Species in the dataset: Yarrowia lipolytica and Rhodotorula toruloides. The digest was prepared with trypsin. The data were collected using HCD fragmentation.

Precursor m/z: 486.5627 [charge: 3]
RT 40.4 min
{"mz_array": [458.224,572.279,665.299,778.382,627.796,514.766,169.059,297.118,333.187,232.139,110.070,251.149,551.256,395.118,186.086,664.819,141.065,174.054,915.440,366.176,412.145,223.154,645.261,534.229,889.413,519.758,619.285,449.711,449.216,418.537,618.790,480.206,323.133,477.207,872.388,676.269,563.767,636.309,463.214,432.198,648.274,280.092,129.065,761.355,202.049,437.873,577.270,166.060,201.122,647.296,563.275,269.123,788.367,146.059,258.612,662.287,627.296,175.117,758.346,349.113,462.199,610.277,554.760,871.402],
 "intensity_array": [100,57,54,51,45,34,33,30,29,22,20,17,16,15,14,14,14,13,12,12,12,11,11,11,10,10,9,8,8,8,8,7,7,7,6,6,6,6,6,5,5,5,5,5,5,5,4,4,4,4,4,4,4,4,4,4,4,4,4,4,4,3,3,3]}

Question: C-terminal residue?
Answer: Arginine, symbol R.

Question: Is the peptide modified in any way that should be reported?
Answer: Yes, dioxidation on W9.

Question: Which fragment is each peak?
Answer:
175.117 y1 +R
232.139 y2 +G
333.187 y3 +T
551.256 y4 +W(+31.99)
665.299 y5 +N
778.382 y6 +I
915.440 y7 +H
458.224 y7(2+)
514.766 y8(2+) +I
572.279 y9(2+) +D
636.309 y10(2+) +Q
664.819 y11(2+) +G
534.229 y4-NH3
648.274 y5-NH3
761.355 y6-NH3
449.216 y7-H2O(2+)
449.711 y7-NH3(2+)
563.275 y9-H2O(2+)
563.767 y9-NH3(2+)
627.796 y10-NH3(2+)
169.059 b2-H2O
297.118 b3-H2O
412.145 b4-H2O
662.287 b6-H2O
889.413 b8-H2O
186.086 int GQ
223.154 int IH-CO
251.149 int IH
366.176 int DIH
110.070 imm. H

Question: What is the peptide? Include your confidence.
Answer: EGQDIHINW(+31.99)TGR, fairly confident, 90%

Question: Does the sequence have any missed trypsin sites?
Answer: The peptide contains none.

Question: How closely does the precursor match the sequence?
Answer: The expected m/z is 486.5638, making the error -2.2 ppm.

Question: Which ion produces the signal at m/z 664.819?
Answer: The peak at m/z 664.819 belongs to y11(2+), i.e. the last 11 residues (GQDIHINWTGR), charge 2+.